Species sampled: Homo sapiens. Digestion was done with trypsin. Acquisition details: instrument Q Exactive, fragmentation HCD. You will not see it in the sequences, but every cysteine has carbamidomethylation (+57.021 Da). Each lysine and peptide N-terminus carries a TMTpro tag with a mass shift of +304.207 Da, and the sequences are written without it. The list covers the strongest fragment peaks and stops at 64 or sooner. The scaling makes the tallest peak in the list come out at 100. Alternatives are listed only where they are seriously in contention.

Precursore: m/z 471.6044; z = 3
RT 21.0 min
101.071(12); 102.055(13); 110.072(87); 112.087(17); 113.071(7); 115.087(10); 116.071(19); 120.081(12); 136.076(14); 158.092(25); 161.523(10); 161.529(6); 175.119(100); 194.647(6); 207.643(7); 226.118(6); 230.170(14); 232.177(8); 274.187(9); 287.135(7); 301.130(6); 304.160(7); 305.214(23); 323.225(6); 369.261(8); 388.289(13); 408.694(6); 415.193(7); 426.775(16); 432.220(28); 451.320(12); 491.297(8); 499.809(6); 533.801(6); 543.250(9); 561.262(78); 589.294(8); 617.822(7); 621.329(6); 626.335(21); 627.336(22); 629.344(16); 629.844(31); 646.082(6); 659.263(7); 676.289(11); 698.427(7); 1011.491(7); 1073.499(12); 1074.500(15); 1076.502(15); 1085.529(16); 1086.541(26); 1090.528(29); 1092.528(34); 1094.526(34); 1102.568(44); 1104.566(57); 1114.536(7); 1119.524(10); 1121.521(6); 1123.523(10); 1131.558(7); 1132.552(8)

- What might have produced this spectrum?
  KDEAGER - very strong, 98%

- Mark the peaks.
  175.119 = y1, 561.262 = y5, 432.220 = y4, 158.092 = y1-NH3, 305.214 = cleaved tag, 112.087 = imm. R-NH3, 426.775 = b2(2+), 102.055 = imm. E, 676.289 = y6, 543.250 = y5-H2O, 491.297 = b3(2+), 369.261 = b1(2+), 304.160 = y2, 659.263 = y6-NH3, 287.135 = y2-NH3, 415.193 = y4-NH3

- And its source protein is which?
  Polyamine-modulated factor 1-binding protein 1 (PMFBP1, Q8TBY8), residues 2 to 8.

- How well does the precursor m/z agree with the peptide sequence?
  We calculate m/z 471.6045, so the error is -0.2 ppm.

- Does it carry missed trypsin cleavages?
  1 skipped, after K1.

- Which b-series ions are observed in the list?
  b1, b2 and b3.